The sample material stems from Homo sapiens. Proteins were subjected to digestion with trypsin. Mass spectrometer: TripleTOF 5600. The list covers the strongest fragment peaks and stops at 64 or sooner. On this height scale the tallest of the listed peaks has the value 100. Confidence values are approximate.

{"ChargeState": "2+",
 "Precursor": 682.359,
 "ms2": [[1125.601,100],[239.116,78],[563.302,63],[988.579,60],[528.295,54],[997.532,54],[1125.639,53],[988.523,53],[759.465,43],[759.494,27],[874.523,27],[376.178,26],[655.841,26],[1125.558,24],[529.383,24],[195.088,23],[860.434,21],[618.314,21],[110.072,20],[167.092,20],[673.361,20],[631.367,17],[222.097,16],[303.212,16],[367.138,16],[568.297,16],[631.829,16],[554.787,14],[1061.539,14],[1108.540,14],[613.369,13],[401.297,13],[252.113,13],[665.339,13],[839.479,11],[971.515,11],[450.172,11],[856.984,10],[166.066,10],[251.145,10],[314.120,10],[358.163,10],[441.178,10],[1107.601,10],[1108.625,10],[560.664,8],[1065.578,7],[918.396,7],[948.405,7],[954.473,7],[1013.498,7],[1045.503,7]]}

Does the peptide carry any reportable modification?
No, none.

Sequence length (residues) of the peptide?
Number of residues: 11.

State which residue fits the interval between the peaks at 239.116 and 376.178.
The spacing of 137.062 matches histidine (H), whose residue mass is 137.059.

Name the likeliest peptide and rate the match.
THHNDTELIRK - 99%

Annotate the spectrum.
ion	m/z
y2 +RK	303.21
y4 +LI	529.38
y6 +TE	759.47
y8 +ND	988.52
y9 +H	1125.60
y9²⁺	563.30
y10²⁺ +H	631.83
b2 +TH	239.12
b3 +H	376.18
b8	948.41
y8-NH3	971.52
y9-H2O	1107.60
y9-NH3²⁺	554.79
b3-H2O	358.16
precursor-H2O²⁺	673.36
imm. H	110.07

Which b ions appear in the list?
b2, b3 and b8.

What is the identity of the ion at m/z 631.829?
You are looking at y10²⁺ at m/z 631.829, which corresponds to the last 10 residues (HHNDTELIRK), charge 2+.

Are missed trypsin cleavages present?
After R10; 1 in total.